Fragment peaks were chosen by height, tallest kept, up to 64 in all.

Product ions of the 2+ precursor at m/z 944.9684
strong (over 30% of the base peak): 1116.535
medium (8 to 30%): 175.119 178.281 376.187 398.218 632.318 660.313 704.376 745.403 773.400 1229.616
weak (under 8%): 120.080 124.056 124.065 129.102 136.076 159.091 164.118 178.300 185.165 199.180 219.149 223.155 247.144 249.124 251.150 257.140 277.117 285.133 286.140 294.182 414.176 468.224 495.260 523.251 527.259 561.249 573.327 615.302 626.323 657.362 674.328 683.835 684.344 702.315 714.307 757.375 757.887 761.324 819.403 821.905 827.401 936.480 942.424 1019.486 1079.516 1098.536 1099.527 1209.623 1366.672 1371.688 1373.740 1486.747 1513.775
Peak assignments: 175.119 y_1, 573.327 y_5, 704.376 y_6, 819.403 y_7, 1019.486 y_9, 1116.535 y_10, 1229.616 y_11, 615.302 y_11²⁺, 1366.672 y_12, 683.835 y_12²⁺, 757.375 y_13²⁺, 821.905 y_14²⁺, 247.144 b_2, 376.187 b_3, 523.251 b_4, 660.313 b_5, 773.400 b_6, 1098.536 y_10-H2O, 1099.527 y_10-NH3, 219.149 a_2, 495.260 a_4, 632.318 a_5, 745.403 a_6, 223.155 internal-HL-CO, 249.124 internal-FE-CO, 251.150 internal-HL, 257.140 internal-FH-CO, 277.117 internal-FE, 285.133 internal-FH, 398.218 internal-FHL, 414.176 internal-EFH, 527.259 internal-EFHL, 561.249 internal-FEFH, 120.080 imm(F)
Interpretation: VFEFHLPAEDMAVIDR 99%
Elemental formula: C86H129N21O25S
Calculated mass: 1887.9189 Da
Intensity explained: 81%
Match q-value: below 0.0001
Source protein: Aldo-keto reductase family 1, member C-like (Akr1cl, Q3UXL1)
Protein positions: 282-297
Taxon: Mus musculus
Order not shown by the fragments: V1-F2, A8-E9, A12-D15

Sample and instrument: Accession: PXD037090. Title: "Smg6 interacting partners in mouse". Species of origin: Mus musculus. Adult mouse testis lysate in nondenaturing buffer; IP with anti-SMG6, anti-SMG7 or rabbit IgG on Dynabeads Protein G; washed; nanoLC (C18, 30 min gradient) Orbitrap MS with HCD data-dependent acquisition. The sample: material: chromatoid body from testis; genotype: Smg6 germ-cell conditional knockout (Ngn3-Cre); extract: DDX4 immunoprecipitation (chromatoid body isolation). Proteins were proteolysed with trypsin. Mass spectrometer: LTQ Orbitrap Elite. Fragmentation method: HCD.